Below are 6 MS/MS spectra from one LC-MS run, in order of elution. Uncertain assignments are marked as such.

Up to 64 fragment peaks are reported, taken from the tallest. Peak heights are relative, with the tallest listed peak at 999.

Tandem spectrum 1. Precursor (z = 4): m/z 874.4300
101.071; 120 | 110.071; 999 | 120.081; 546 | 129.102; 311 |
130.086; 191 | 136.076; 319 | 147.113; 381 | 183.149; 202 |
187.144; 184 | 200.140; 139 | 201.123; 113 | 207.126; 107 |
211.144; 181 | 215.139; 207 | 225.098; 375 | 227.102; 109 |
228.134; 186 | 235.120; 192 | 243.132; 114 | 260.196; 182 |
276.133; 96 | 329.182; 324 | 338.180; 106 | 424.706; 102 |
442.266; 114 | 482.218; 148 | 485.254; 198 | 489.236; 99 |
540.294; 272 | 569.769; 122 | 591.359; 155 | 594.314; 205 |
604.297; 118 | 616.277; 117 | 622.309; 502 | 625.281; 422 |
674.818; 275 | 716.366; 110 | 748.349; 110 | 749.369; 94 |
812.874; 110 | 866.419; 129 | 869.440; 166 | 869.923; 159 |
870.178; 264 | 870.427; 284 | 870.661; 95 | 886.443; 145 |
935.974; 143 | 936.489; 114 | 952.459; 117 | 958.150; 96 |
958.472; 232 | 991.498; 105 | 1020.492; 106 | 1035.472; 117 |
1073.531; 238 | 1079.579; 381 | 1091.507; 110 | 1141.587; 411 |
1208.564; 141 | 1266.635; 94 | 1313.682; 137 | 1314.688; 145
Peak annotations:
- 101.07: Imm-Q
- 110.07: Imm-H
- 120.08: Imm-F
- 129.10: y(1)-H2O+
- 130.09: y(1)-NH3+
- 136.08: Imm-Y
- 147.11: y(1)+
- 183.15: internal PL-CO
- 187.14: y(3)++
- 200.14: internal QV-CO
- 201.12: internal SL
- 207.13: internal HP-CO
- 211.14: internal PL
- 225.10: b(2)+
- 227.10: internal PE
- 228.13: internal QV
- 235.12: internal HP
- 243.13: b(4)++
- 260.20: y(2)+
- 338.18: b(3)+
- 424.71: b(7)++
- 482.22: b(8)++
- 485.25: b(4)+
- 489.24: internal PLYD
- 540.29: y(9)++
- 591.36: y(5)+
- 594.31: a(5)+
- 604.30: b(5)-H2O+
- 616.28: b(11)-H2O++
- 622.31: b(5)+
- 625.28: b(11)++
- 674.82: b(12)++
- 716.37: y(18)+++
- 748.35: b(13)++
- 749.37: y(19)+++
- 812.87: b(14)++
- 869.44: y(7)+
- 869.92: p-H2O++++
- 870.18: p-NH3++++
- 870.43: p-NH3++++ isotope
- 886.44: y(15)++
- 935.97: y(16)++
- 958.47: y(25)+++
- 991.50: y(17)-H2O++
- 1079.58: y(9)+
- 1091.51: b(19)++
- 1208.56: b(21)++
- 1266.64: y(22)++
- 1313.68: y(11)+
- 1314.69: y(11)+ isotope
ID: HSLFHPEDTGQVFQ(deam)VSHSFPHPLYDMSLLK (60%) or HSLFHPEDTGQVFQVSHSFPHPLYDMSLLK selected as M+1 (40%)
Organism: Homo sapiens

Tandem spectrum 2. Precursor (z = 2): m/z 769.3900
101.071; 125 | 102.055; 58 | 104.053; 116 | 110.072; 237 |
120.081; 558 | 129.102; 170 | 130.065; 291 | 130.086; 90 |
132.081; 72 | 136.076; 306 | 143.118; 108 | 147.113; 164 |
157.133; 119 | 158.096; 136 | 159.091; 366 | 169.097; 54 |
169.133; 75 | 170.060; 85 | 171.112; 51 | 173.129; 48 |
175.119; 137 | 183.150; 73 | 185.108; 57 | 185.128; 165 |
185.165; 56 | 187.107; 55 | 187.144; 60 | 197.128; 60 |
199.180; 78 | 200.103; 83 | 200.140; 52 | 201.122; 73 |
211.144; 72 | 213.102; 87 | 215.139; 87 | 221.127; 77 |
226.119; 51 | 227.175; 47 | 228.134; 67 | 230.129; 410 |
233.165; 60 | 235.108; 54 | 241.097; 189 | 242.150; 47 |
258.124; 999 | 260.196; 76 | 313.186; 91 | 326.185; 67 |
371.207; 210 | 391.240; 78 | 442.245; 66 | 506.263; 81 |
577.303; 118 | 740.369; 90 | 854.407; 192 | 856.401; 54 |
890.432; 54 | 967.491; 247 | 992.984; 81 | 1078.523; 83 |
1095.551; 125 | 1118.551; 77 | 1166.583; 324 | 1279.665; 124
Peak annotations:
- 101.07: Imm-Q
- 104.05: Imm-M
- 129.10: y(1)-H2O+
- 130.09: y(1)-NH3+
- 136.08: Imm-Y
- 147.11: y(1)+
- 157.13: internal AI-CO
- 159.09: Imm-W
- 185.13: internal AI
- 200.10: internal AQ
- 200.14: internal LN-CO
- 228.13: internal LN
- 230.13: a(2)+
- 235.11: internal YA
- 242.15: internal QL
- 258.12: b(2)+
- 260.20: y(2)+
- 313.19: internal IAQ
- 371.21: b(3)+
- 391.24: y(3)+
- 442.25: b(4)+
- 506.26: y(4)+
- 577.30: y(5)+
- 740.37: y(6)+
- 854.41: y(7)+
- 967.49: y(8)+
- 1078.52: y(9)-NH3+
- 1095.55: y(9)+
- 1166.58: y(10)+
- 1279.67: y(11)+
ID: WAIAQLNYADMLK selected as M+1 (90%)
Mods: none; Organism: Homo sapiens

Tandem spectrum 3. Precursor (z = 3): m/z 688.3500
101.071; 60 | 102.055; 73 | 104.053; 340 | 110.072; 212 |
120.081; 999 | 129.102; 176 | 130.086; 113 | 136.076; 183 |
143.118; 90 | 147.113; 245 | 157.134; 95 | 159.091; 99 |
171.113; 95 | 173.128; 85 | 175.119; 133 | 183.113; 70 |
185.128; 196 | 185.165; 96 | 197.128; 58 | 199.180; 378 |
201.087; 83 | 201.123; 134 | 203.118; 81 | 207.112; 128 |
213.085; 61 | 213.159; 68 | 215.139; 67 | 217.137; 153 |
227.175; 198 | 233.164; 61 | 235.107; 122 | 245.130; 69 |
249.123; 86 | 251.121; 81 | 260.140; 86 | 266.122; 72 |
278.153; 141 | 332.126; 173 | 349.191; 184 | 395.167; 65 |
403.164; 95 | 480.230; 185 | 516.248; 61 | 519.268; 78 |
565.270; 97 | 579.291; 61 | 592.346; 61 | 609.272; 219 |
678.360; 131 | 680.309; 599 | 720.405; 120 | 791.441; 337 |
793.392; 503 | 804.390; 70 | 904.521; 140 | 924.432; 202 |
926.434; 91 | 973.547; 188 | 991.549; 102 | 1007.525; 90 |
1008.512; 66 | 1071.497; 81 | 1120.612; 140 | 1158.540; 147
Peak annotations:
- 101.07: Imm-Q
- 102.06: Imm-E
- 104.05: Imm-M
- 110.07: Imm-H
- 120.08: Imm-F
- 129.10: y(1)-H2O+
- 130.09: y(1)-NH3+
- 147.11: y(1)+
- 157.13: internal AI-CO
- 173.13: internal IS-CO
- 183.11: internal IS-H2O
- 185.13: internal AI
- 185.17: internal LV-CO
- 199.18: a(2)+
- 201.09: internal AE
- 201.12: internal IS
- 207.11: internal SF-CO
- 213.16: internal LV
- 217.14: internal ML-CO
- 227.18: b(2)+
- 235.11: internal SF
- 245.13: internal ML
- 266.12: internal HQ
- 278.15: y(2)+
- 332.13: internal AEM
- 349.19: y(3)+
- 395.17: internal EHQ
- 403.16: internal AEMA
- 480.23: y(4)+
- 592.35: b(5)+
- 609.27: y(5)+
- 680.31: y(6)+
- 720.41: b(6)+
- 791.44: b(7)+
- 793.39: y(7)+
- 804.39: y(14)++
- 904.52: b(8)+
- 924.43: y(8)+
- 973.55: b(9)-H2O+
- 991.55: b(9)+
- 1071.50: y(9)+
- 1120.61: b(10)-H2O+
- 1158.54: y(10)+
ID: LLVEHQAISFMLAEMAMK selected as M+1 (90%)
Mods: none; Organism: Homo sapiens

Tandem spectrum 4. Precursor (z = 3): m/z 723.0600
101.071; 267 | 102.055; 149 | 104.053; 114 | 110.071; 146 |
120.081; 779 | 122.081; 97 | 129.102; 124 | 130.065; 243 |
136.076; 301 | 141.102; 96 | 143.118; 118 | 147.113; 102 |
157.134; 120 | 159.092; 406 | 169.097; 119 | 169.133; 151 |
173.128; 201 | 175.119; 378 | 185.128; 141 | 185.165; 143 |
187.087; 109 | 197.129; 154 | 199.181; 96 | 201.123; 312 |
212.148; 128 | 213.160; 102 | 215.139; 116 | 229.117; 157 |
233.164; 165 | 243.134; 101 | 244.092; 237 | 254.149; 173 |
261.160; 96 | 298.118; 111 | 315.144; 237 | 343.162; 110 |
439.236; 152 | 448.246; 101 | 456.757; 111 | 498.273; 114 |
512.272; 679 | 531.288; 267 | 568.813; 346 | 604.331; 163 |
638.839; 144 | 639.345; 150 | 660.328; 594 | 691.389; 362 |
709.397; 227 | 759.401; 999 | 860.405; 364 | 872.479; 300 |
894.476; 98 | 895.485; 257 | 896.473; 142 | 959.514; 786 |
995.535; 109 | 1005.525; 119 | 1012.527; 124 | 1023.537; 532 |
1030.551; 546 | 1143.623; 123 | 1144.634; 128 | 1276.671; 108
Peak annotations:
- 101.07: Imm-Q
- 102.06: a(1)+
- 157.13: internal LA-CO
- 159.09: Imm-W
- 169.13: internal PV-CO
- 173.13: internal SL-CO
- 175.12: y(1)+
- 185.13: internal LA
- 185.17: internal LV-CO
- 197.13: internal PV
- 201.12: internal SL
- 213.16: internal LV
- 215.14: internal IE-CO
- 229.12: internal VE
- 243.13: internal IE
- 244.09: b(2)+
- 315.14: internal WQ
- 343.16: internal VEN
- 439.24: b(7)-H2O++
- 448.25: b(7)++
- 512.27: b(8)++
- 531.29: y(4)+
- 568.81: b(9)++
- 604.33: b(10)++
- 638.84: b(11)-H2O++
- 639.35: b(11)-H2O++ isotope
- 660.33: y(5)+
- 691.39: b(6)-H2O+
- 709.40: b(6)+
- 759.40: y(6)+
- 872.48: y(7)+
- 895.49: b(7)+
- 959.51: y(8)+
- 995.54: a(8)+
- 1005.53: b(8)-H2O+
- 1023.54: b(8)+
- 1030.55: y(9)+
- 1143.62: y(10)+
- 1144.63: y(10)+ isotope
- 1276.67: b(11)-H2O+
ID: ENIRPVWQLASLVENIER selected as M+1 (90%)
Mods: none; Organism: Homo sapiens

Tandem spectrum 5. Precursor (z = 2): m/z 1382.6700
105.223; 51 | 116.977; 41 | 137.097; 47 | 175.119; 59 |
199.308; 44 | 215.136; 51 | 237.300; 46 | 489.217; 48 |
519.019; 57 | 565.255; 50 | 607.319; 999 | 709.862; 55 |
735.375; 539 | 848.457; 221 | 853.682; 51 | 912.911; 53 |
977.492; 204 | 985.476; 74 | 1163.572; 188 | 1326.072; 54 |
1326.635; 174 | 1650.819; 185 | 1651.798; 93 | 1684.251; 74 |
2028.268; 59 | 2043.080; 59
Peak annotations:
- 175.12: y(1)+
- 565.26: b(6)+
- 607.32: y(5)+
- 735.38: y(6)+
- 848.46: y(7)+
- 977.49: y(8)+
- 1163.57: y(9)+
- 1326.64: y(10)+
- 1650.82: y(13)+
ID: ASYSGVSLFSNPVQYWEIQPSTFR selected as M+1 (65%) or ASYSGVSLFSN(deam)PVQYWEIQPSTFR (20%)
Either deamidation, or the instrument picked a heavier isotope.
Organism: Homo sapiens

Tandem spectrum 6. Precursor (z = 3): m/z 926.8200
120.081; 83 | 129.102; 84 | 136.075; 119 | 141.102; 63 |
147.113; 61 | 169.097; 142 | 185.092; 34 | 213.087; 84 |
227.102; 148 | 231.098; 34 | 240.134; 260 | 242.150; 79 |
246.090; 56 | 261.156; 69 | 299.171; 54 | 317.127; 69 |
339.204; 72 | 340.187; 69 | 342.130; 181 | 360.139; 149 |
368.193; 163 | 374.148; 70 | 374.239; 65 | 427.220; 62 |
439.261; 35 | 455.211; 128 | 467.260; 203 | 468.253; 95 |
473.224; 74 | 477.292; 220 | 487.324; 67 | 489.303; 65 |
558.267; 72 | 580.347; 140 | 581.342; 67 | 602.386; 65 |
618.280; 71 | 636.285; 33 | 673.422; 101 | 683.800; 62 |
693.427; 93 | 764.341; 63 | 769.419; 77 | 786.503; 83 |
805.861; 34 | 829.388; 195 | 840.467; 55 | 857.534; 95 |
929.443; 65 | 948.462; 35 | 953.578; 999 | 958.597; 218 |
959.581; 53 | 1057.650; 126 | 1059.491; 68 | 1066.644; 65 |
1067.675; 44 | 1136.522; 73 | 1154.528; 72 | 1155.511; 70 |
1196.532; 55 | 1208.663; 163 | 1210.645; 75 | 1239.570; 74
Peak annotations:
- 129.10: y(1)-H2O+
- 136.08: Imm-Y
- 147.11: y(1)+
- 213.09: b(2)-H2O+
- 231.10: b(2)+
- 240.13: internal PAA
- 261.16: y(2)+
- 299.17: internal NAI
- 317.13: internal MNA
- 342.13: b(3)-H2O+
- 360.14: b(3)+
- 368.19: internal PAAQ
- 374.15: internal QMN
- 374.24: y(3)+
- 455.21: b(4)-H2O+
- 467.26: internal PAAQV
- 473.22: b(4)+
- 477.29: y(9)++
- 487.32: y(4)+
- 580.35: internal PAAQVI
- 618.28: b(5)-H2O+
- 636.29: b(5)+
- 764.34: b(6)+
- 953.58: y(9)+
- 1136.52: b(9)-H2O+
- 1154.53: b(9)+
ID: ETELYQYNILQMNAIPAAQVILNK selected as M+1 (45%) or ETELYQYNILQ(deam)MNAIPAAQVILNK (20%) or ETELYQYNILQMN(deam)AIPAAQVILNK (20%)
Organism: Homo sapiens

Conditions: Sample organism: Homo sapiens. Sample conditions: material: prostate tissue, FFPE radical prostatectomy; method: Super-SILAC spike-in standard, Q Exactive; extract: whole cell protein extract, FASP digest, SAX fractionation. Digestion protease: trypsin. Acquired with HCD fragmentation.